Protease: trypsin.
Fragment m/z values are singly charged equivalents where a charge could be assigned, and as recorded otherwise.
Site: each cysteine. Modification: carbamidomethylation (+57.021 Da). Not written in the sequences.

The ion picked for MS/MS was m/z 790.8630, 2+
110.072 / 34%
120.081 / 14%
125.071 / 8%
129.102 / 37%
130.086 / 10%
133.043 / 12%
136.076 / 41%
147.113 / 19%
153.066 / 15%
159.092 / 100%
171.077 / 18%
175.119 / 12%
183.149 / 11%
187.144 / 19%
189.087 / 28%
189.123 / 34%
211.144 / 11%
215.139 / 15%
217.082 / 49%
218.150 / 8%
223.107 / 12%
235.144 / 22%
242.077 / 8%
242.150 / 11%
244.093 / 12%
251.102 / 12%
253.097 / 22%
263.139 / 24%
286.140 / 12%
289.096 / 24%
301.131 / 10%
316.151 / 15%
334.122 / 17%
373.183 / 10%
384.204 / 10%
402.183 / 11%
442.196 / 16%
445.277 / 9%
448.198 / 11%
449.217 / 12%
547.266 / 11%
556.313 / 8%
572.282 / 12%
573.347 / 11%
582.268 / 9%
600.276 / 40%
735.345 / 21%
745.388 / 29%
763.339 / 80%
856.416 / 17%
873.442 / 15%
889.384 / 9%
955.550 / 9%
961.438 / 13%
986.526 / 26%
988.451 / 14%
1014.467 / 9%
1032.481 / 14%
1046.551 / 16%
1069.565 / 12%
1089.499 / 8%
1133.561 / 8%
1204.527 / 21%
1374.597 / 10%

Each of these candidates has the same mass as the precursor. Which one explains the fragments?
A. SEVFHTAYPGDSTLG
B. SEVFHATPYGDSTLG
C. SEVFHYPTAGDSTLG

Option C. The matched b and y ions number 7 for A, 7 for B and 9 for C.

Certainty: very strong
Identified fragments:
110.072: imm(H)
120.081: imm(F)
136.076: imm(Y)
189.087: a2
189.123: y2
217.082: b2
244.093: internal AGD
316.151: b3
384.204: internal VFH
442.196: internal PTAGD
448.198: internal FHY
547.266: internal VFHY
572.282: a5
582.268: b5-H2O
600.276: b5
735.345: a6
763.339: b6
961.438: b8
1014.467: b9-H2O
1032.481: b9
1089.499: b10
1204.527: b11
1374.597: b13-H2O